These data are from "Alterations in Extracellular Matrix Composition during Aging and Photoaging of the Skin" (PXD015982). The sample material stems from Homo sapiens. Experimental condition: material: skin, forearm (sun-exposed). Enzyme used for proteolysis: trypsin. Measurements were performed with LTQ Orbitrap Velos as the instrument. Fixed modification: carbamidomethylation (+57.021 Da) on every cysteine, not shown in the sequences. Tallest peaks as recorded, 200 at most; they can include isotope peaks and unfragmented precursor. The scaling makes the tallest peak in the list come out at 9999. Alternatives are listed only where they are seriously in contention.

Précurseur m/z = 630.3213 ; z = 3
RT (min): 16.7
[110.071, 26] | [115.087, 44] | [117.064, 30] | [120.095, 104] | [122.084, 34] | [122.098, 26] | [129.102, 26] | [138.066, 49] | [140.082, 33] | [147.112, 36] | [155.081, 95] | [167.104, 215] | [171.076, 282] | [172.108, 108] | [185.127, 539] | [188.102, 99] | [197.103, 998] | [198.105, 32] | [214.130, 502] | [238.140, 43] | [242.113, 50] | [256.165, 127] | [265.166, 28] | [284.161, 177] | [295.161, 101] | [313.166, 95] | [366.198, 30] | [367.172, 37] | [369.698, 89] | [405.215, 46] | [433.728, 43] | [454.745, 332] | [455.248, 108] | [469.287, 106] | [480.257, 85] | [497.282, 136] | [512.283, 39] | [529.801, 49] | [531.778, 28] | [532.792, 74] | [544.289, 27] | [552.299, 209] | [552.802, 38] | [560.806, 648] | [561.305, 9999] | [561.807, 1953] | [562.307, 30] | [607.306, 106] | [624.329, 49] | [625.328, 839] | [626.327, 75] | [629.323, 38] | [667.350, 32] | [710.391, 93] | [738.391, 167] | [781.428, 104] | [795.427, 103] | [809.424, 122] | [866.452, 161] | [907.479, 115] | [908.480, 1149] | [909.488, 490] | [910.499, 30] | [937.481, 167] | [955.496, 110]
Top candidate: ADIYSFAITLWQMTTK [30%]
Precursor neutral mass: 1887.942 Da
Marked peaks: 129.10 is y1-H2O+, 147.11 is y1+, 185.13 is int(AI), 480.26 is y4+, 552.30 is y9-H2O++, 552.80 is y9-H2O++ isotope, 561.31 is y9++, 561.81 is y9++ isotope, 562.31 is y9++ 2nd isotope, 624.33 is precursor-H2O+++, 907.48 is y7+